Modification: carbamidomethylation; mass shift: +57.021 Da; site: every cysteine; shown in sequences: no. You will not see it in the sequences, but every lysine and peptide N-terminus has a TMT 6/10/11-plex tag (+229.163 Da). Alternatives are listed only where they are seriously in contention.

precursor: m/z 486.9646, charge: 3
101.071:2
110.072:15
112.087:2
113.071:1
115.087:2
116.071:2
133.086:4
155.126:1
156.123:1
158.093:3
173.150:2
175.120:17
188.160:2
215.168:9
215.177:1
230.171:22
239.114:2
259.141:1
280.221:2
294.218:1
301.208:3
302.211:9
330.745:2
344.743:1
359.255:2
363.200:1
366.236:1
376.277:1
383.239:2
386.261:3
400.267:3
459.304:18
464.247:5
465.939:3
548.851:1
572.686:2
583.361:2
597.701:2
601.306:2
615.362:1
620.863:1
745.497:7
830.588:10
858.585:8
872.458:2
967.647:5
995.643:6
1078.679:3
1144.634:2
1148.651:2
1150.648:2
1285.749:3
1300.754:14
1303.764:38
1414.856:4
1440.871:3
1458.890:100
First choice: KTGIHTSTR
Reliability: firm
Close rivals: none close
Mods: only the fixed ones | Cleavages seen: 7 of 8 | Protein match: U4/U6 small nuclear ribonucleoprotein Prp3 (PRPF3, O43395) | Taxon: Homo sapiens
Fragment annotation: y1 = 175.120, y3 = 363.200, y4 = 464.247, y5 = 601.306, y8 = 872.458, b1++ = 294.218, b2++ = 344.743, b3 = 745.497, b4 = 858.585, b5 = 995.643, b6++ = 548.851, y1-NH3 = 158.093, y2-NH3 = 259.141, b6-H2O = 1078.679, b7-H2O++ = 583.361, a4 = 830.588, a5 = 967.647, precursor = 1458.890, immonium H = 110.072, immonium R-NH3 = 112.087, tag ion = 230.171

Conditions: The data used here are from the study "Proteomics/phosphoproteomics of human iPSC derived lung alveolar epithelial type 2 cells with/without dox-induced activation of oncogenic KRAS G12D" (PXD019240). Sampled organism(s): Homo sapiens. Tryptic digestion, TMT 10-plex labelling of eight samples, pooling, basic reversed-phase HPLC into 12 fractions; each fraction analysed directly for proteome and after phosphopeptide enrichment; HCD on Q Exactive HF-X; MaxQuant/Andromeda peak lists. The sample: strain: iPSC line with NKX2-1 GFP and SFTPC tdTomato reporters; material: iPSC-derived alveolar epithelial type 2 cells; genotype: doxycycline-inducible KRAS G12D in AAVS1; extract: whole proteome; tmt mix: doxycycline vs vehicle. Enzymatic digestion was performed using trypsin. Measurements were performed with Q Exactive HF-X as the instrument. Fragments with a clear isotope pattern were recalculated as singly charged ions.